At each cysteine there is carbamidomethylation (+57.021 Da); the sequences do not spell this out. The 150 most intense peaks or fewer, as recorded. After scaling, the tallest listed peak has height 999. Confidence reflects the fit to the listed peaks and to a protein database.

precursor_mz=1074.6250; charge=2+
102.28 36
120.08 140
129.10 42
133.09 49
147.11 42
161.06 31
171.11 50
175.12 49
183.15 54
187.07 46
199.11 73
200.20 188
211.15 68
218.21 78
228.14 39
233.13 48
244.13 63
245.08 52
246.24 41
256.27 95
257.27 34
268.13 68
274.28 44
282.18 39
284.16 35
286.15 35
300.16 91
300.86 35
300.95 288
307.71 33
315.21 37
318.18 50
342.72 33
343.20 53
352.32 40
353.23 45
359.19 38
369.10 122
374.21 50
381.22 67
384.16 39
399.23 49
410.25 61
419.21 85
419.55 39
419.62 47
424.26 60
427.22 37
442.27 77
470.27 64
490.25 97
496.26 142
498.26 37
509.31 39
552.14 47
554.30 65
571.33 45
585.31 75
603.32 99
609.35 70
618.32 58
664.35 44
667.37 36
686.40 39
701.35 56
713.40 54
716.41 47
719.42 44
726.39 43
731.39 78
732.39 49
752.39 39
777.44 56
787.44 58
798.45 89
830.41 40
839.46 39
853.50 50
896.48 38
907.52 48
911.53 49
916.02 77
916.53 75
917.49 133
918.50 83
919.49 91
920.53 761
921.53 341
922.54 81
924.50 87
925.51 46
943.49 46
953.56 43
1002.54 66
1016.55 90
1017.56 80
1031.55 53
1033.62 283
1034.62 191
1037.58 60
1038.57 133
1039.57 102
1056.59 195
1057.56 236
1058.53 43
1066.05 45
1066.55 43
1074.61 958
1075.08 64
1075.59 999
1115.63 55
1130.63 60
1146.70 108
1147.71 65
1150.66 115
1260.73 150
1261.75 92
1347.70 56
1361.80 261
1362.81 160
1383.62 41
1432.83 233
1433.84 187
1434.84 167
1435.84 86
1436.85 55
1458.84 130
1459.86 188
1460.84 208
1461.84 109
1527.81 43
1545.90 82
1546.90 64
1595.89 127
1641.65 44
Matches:
1. IGFPTSLATNLLPTLISSFR, probability 99%
PTMs: none | Elemental formula: C100H162N24O28 | Share of listed intensity explained: 34% | Bonds covered: 12 of 19 | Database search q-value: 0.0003 | From protein: LysR family transcriptional regulator (gltC, A0A1D2KXY6) | Observed mass: 2147.235 Da
Ions assigned: imm. F = 120.08; b2 = 171.11; y1 = 175.12; int(PTS-H2O) = 268.13; int(PTS) = 286.15; b3 = 318.18; int(PTSL) = 399.23; int(TNLL) = 442.27; int(PTSLA) = 470.27; y4 = 496.26; b6-H2O = 585.31; b6 = 603.32; y5 = 609.35; b7 = 716.41; b8 = 787.44; y17-NH3 2+ = 907.52; y17 2+ = 916.02; y8 = 920.53; y8 isotope = 921.53; y8 2nd isotope = 922.54; b10 = 1002.54; y9 = 1033.62; y9 isotope = 1034.62; b11 = 1115.63; y10 = 1146.70; y10 isotope = 1147.71; y11 = 1260.73; y12 = 1361.80; y12 isotope = 1362.81; y13 = 1432.83; y13 isotope = 1433.84; y13 2nd isotope = 1434.84; y13 3rd isotope = 1435.84; y14 = 1545.90; y14 isotope = 1546.90

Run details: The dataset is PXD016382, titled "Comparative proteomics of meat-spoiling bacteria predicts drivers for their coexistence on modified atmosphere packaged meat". Recorded for this sample: material: bacterial cells; medium: meat simulation medium; time: exponential growth phase. Protease: trypsin. Spectra from Q Exactive HF-X, fragmentation method HCD.